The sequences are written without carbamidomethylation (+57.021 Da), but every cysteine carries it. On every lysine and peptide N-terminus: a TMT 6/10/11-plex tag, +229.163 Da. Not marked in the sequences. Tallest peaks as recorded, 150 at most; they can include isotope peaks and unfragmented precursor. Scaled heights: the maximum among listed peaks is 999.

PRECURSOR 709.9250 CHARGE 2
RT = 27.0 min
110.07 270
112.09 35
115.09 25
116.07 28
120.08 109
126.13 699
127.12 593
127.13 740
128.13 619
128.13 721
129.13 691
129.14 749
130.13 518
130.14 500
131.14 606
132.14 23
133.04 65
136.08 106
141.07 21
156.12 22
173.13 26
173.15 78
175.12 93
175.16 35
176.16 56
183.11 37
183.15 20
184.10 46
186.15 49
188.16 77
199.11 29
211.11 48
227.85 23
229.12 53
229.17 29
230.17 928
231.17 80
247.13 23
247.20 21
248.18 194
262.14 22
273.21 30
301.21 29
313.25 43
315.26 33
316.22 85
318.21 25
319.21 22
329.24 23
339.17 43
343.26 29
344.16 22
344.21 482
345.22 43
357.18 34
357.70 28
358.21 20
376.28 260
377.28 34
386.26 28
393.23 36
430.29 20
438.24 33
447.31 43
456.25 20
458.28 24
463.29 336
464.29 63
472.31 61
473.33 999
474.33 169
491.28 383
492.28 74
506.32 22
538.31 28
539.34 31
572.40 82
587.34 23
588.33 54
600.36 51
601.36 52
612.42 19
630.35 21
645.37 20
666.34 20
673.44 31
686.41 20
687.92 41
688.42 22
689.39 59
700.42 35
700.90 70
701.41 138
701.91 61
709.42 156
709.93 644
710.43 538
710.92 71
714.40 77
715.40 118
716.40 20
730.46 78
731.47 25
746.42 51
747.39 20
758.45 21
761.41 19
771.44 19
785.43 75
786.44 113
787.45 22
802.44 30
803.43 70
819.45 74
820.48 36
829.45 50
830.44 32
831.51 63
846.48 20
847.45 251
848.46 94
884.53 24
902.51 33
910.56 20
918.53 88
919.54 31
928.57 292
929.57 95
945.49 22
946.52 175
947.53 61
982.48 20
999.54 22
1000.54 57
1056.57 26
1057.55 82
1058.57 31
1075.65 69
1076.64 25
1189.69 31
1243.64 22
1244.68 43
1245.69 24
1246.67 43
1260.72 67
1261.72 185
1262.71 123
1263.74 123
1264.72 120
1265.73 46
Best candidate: NFPTGTVPK (confidence 99%)
Molecular formula: C60[13C]8H109N13[15N]2O17 | Theoretical neutral mass: 1417.8335 Da | Intensity explained: 74% | Backbone bonds with an ion: 8 of 8 | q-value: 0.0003 | Protein: Bone morphogenetic protein 3 (BMP3, P12645) | Location: 264-272 | Taxon: Homo sapiens | Measured neutral mass: 1417.835 Da | Stretches of unproven order: none
Peak labels: 120.08 -> immonium F | 126.13 -> reporter | 127.12 -> reporter | 127.13 -> reporter | 128.13 -> reporter | 128.13 -> reporter | 129.13 -> reporter | 129.14 -> reporter | 130.13 -> reporter | 130.14 -> reporter | 131.14 -> reporter | 132.14 -> reporter 13C | 199.11 -> internal-PT | 230.17 -> intact tag | 231.17 -> intact tag 13C | 316.22 -> a_1 | 344.21 -> b_1 | 345.22 -> b_1 13C | 357.18 -> internal-PTGT | 376.28 -> y_1 | 377.28 -> y_1 13C | 456.25 -> internal-PTGTV | 463.29 -> a_2 | 464.29 -> a_2 13C | 473.33 -> y_2 | 474.33 -> y_2 13C | 491.28 -> b_2 | 492.28 -> b_2 13C | 538.31 -> y_8²⁺ | 572.40 -> y_3 | 588.33 -> b_3 | 673.44 -> y_4 | 689.39 -> b_4 | 701.41 -> p-NH3²⁺ | 701.91 -> p-NH3²⁺ 13C | 709.93 -> p²⁺ | 710.43 -> p²⁺ 13C | 730.46 -> y_5 | 731.47 -> y_5 13C | 746.42 -> b_5 | 829.45 -> b_6-H2O | 831.51 -> y_6 | 847.45 -> b_6 | 848.46 -> b_6 13C | 910.56 -> y_7-H2O | 918.53 -> a_7 | 928.57 -> y_7 | 929.57 -> y_7 13C | 946.52 -> b_7 | 1075.65 -> y_8 | 1076.64 -> y_8 13C

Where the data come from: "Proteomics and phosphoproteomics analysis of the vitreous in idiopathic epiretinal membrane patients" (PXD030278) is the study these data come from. Sample species: Homo sapiens. The digest was prepared with trypsin. Mass spectrometer Orbitrap Exploris 480, fragmentation HCD.